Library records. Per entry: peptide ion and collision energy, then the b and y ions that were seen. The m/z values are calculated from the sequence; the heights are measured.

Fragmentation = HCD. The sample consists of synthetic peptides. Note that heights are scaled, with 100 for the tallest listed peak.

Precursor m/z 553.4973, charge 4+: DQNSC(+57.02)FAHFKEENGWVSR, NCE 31
175.119	23 "y1+"
181.113	3 "y3++"
244.093	41 "b2+"
262.151	47 "y2+"
274.153	3 "y4++"
358.136	5 "b3+"
361.219	100 "y3+"
463.562	4 "y11+++"
487.241	3 "y12+++"
536.264	13 "y13+++"
547.299	30 "y4+"
552.775	13 "y9++"
589.607	15 "y14+++"
604.320	52 "y5+"
618.618	25 "y15+++"
626.309	21 "y10++"
656.632	24 "y16+++"
694.839	30 "y11++"
718.363	24 "y6+"
730.357	28 "y12++"
803.892	27 "y13++"
847.406	14 "y7+"
883.907	15 "y14++"
927.423	4 "y15++"
976.448	15 "y8+"
1104.543	8 "y9+"
1251.612	4 "y10+"

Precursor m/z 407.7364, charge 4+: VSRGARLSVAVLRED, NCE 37
134.045	17 "y1+"
187.108	3 "b2+"
314.188	17 "b6++"
370.730	4 "b7++"
414.246	66 "b8++"
419.188	28 "y3+"
463.780	37 "b9++"
499.299	44 "b10++"
510.290	9 "y14+++"
532.273	100 "y4+"
631.341	43 "y5+"
702.378	12 "y6+"
926.553	3 "b9+"

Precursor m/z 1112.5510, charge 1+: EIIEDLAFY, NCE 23
243.134	3 "b2+"
329.150	3 "y2+"
356.218	5 "b3+"
400.187	1 "y3+"
485.261	4 "b4+"
513.271	2 "y4+"
600.288	34 "b5+"
628.298	3 "y5+"
713.372	43 "b6+"
757.340	4 "y6+"
784.409	100 "b7+"
870.424	3 "y7+"
931.477	59 "b8+"

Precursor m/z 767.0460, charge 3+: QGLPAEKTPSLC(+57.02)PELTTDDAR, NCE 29
175.119	10 "y1+"
186.087	29 "b2+"
246.156	45 "y2+"
299.171	70 "b3+"
361.183	14 "y3+"
509.246	32 "y9++"
561.811	5 "b11++"
577.258	12 "y5+"
589.261	10 "y10++"
678.305	38 "y6+"
791.389	30 "y7+"
825.446	11 "b8+"
920.432	15 "y8+"
1000.983	43 "y18++"
1017.485	100 "y9+"
1122.615	7 "b11+"
1177.515	19 "y10+"
1282.646	7 "b12+"
1290.599	7 "y11+"
1474.684	32 "y13+"
1575.732	6 "y14+"

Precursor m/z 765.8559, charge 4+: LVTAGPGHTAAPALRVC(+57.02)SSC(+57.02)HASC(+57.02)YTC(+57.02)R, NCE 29
175.119	23 "y1+"
213.160	65 "b2+"
314.207	33 "b3+"
385.245	14 "b4+"
442.266	12 "b5+"
527.713	14 "y8++"
599.261	15 "y4+"
695.634	18 "y17+++"
715.354	37 "b21+++"
759.291	23 "y5+"
822.361	23 "y21+++"
846.323	85 "y6+"
873.719	37 "y23+++"
892.726	44 "y24+++"
916.405	56 "y25+++"
950.088	100 "y26+++"
1003.999	26 "b20++"
1042.948	31 "y17++"
1113.985	19 "y19++"
1164.509	33 "y20++"

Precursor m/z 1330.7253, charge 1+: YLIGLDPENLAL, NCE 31
277.155	68 "b2+"
390.239	20 "b3+"
447.260	33 "b4+"
656.361	100 "y6+"
675.371	45 "b6+"
1015.509	25 "b9+"
1128.594	33 "b10+"

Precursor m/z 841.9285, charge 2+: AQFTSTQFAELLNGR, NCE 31
175.119	4 "y1+"
200.103	100 "b2+"
232.140	12 "y2+"
346.183	28 "y3+"
347.171	26 "b3+"
448.219	10 "b4+"
459.267	23 "y4+"
524.283	1 "y9++"
535.251	3 "b5+"
572.352	24 "y5+"
574.807	1 "y10++"
636.299	2 "b6+"
701.394	21 "y6+"
742.381	1 "y13++"
764.357	2 "b7+"
772.431	36 "y7+"
806.410	1 "y14++"
911.426	2 "b8+"
919.500	42 "y8+"
982.463	1 "b9+"
1047.558	23 "y9+"
1111.505	1 "b10+"
1148.606	25 "y10+"
1224.589	1 "b11+"
1235.638	34 "y11+"
1336.686	29 "y12+"
1337.674	14 "b12+"
1483.754	23 "y13+"

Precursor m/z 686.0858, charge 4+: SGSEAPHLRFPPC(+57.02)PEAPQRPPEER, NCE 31
145.061	12 "b2+"
175.119	11 "y1+"
232.093	10 "b3+"
304.162	21 "y2+"
361.135	8 "b4+"
432.173	6 "b5+"
435.890	4 "y11+++"
468.238	8 "b9++"
504.765	3 "y8++"
540.283	21 "y9++"
541.773	10 "b10++"
553.935	19 "y14+++"
554.928	5 "b15+++"
590.299	7 "b11++"
627.310	9 "y5+"
653.331	33 "y11++"
654.992	8 "y16+++"
692.686	12 "y17+++"
718.841	5 "b13++"
733.346	7 "y12++"
738.373	8 "y18+++"
770.724	100 "y19+++"
779.368	5 "b8+"
781.873	26 "y13++"
794.403	32 "y20+++"
813.394	4 "b22+++"
830.399	14 "y14++"
831.888	3 "b15++"
837.417	23 "y21+++"
856.408	6 "b23+++"
866.427	13 "y22+++"
885.435	8 "y23+++"
903.933	4 "y15++"
1082.538	5 "b10+"

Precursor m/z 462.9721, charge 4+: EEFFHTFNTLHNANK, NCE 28
147.113	100 "y1+"
261.156	10 "y2+"
292.151	21 "y5++"
332.193	6 "y3+"
348.693	7 "y6++"
399.217	13 "y7++"
432.886	73 "y11+++"
446.236	23 "y4+"
456.238	15 "y8++"
481.909	79 "y12+++"
529.773	10 "y9++"
530.932	79 "y13+++"
573.946	5 "y14+++"
580.296	44 "y10++"
583.295	48 "y5+"
648.826	27 "y11++"
696.379	14 "y6+"
722.360	8 "y12++"
797.426	6 "y7+"

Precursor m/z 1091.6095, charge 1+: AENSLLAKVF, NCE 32
201.087	12 "b2+"
265.155	9 "y2+"
315.130	19 "b3+"
393.250	34 "y3+"
402.162	50 "b4+"
464.287	23 "y4+"
515.246	67 "b5+"
577.371	15 "y5+"
628.330	42 "b6+"
699.367	29 "b7+"
827.462	17 "b8+"
926.531	100 "b9+"

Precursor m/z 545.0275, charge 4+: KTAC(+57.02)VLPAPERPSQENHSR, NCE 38
175.119	13 "y1+"
262.151	4 "y2+"
399.210	3 "y3+"
446.217	6 "y11+++"
461.218	13 "b4+"
502.247	2 "y13+++"
513.253	6 "y4+"
555.774	6 "y9++"
560.286	26 "b5+"
620.295	5 "y10++"
642.295	3 "y5+"
668.821	49 "y11++"
673.370	13 "b6+"
704.340	19 "y12++"
752.866	100 "y13++"
809.408	7 "y14++"
858.942	3 "y15++"
954.439	16 "y8+"

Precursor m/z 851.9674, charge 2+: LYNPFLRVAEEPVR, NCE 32
175.119	100 "y1+"
277.155	26 "b2+"
371.240	88 "y3+"
500.283	67 "y4+"
656.872	41 "y11++"
700.362	23 "y6+"
799.431	22 "y7+"
1074.609	8 "b9+"
1203.652	48 "b10+"
1332.695	61 "b11+"
1528.816	23 "b13+"

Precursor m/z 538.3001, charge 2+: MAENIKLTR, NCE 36
175.119	93 "y1+"
203.085	45 "b2+"
276.167	30 "y2+"
332.127	10 "b3+"
372.740	22 "y6++"
389.251	63 "y3+"
437.261	12 "y7++"
472.780	62 "y8++"
517.346	96 "y4+"
630.430	53 "y5+"
744.473	74 "y6+"
873.515	100 "y7+"
944.552	69 "y8+"